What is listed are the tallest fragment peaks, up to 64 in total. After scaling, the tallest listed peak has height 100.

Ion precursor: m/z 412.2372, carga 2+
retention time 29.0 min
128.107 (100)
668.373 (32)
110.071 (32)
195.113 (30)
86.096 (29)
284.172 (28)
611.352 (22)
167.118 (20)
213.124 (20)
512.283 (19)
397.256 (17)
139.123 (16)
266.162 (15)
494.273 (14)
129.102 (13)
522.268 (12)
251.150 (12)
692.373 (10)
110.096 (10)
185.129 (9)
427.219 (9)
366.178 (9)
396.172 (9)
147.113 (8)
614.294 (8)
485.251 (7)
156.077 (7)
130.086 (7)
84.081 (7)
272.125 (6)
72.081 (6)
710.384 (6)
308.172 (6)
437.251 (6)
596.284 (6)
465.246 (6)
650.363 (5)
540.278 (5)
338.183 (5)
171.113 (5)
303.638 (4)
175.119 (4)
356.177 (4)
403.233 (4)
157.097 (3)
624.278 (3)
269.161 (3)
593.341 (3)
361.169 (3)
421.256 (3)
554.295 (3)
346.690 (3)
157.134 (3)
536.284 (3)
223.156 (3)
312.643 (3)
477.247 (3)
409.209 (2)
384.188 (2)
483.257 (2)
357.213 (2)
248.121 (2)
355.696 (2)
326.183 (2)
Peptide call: (ac)-LGVDLHK, probability 0.70
Neutral mass: 822.460 Da
Peak identities:
  72.08 immonium V
  84.08 immonium K-17
  86.10 immonium L/I
  110.07 immonium H
  128.11 a1
  129.10 y1-18
  130.09 y1-17
  147.11 y1
  157.10 internal GV
  185.13 a2
  195.11 b2-18
  213.12 b2
  223.16 internal LH-28
  251.15 internal LH
  266.16 y2-18
  272.13 internal GVD
  284.17 y2
  366.18 internal DLH
  397.26 y3
  403.23 precursor-18^2
  409.21 b4-18
  427.22 b4
  465.25 internal VDLH
  494.27 y4-18
  512.28 y4
  593.34 y5-18
  611.35 y5
  650.36 y6-18
  668.37 y6

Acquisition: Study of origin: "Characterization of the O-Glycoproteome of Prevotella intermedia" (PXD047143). Derived from Prevotella intermedia ATCC 25611 = DSM 20706. The sample: strain: ATCC 25611. Peptides were generated by digestion with trypsin. These spectra were measured on Orbitrap Fusion Lumos.